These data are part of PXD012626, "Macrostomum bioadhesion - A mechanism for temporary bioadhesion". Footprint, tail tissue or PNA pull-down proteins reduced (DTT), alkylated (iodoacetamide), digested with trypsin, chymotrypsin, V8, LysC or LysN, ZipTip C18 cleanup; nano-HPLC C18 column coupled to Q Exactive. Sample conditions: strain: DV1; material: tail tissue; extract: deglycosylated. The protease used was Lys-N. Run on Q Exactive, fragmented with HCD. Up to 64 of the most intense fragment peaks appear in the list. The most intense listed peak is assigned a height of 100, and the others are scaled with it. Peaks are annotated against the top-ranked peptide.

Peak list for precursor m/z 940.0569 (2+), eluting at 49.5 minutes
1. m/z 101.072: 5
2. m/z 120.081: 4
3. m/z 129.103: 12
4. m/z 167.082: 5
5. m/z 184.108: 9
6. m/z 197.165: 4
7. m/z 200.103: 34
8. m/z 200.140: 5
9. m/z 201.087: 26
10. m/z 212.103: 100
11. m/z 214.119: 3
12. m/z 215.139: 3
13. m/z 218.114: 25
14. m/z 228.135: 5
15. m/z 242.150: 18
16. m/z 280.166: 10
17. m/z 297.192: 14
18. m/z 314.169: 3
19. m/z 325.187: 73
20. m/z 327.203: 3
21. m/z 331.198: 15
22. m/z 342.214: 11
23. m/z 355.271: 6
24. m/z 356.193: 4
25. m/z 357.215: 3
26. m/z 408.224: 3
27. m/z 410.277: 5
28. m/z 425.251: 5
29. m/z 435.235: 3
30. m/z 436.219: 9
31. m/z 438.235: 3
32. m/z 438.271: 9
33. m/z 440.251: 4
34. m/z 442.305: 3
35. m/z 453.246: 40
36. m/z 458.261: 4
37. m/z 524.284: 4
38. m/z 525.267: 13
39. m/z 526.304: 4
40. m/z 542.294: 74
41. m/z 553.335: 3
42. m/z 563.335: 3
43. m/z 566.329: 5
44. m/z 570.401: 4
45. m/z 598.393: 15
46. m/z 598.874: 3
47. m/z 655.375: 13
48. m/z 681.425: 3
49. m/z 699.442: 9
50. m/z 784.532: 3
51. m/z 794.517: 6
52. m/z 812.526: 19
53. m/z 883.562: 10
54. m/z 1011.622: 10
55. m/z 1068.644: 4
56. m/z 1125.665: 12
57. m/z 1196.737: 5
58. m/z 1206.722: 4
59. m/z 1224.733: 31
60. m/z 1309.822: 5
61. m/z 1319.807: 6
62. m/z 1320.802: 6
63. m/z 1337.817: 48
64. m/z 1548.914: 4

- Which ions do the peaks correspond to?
  101.07  imm Q
184.11  internal PN-28
200.10  y2-18
200.14  internal NI-28
201.09  y2-17
212.10  internal PN
214.12  internal GGV
215.14  internal TI
218.11  y2
228.14  internal NI
242.15  internal IQ
314.17  y3-17
325.19  internal LPN
327.20  internal GGVL
331.20  y3
355.27  b3
356.19  internal NIQ
357.22  internal LSGV
438.27  internal LPNI
442.31  b4
453.25  internal PNIQ
525.27  y5-17
542.29  y5
563.34  b12^2
570.40  a6
598.39  b6
655.38  y6
681.43  b7-18
699.44  b7
784.53  a8
794.52  b8-18
812.53  b8
883.56  b9
1011.62  b10
1068.64  b11
1125.67  b12
1196.74  a13
1206.72  b13-18
1224.73  b13
1309.82  a14
1319.81  b14-18
1320.80  b14-17
1337.82  b14
1548.91  b16

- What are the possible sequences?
  KLLSGVTIAQGGVLPNIQA
Confidence: confident, 99%

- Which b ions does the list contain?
  b3, b4, b6, b7, b8, b9, b10, b11, b12, b13, b14 and b16.

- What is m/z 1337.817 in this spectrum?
  The peak at m/z 1337.817 is b14: the first 14 residues (KLLSGVTIAQGGVL), charge 1+.

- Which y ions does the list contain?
  y2, y3, y5 and y6.

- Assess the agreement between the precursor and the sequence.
  The calculated m/z is 940.0542, so the error is +2.9 ppm.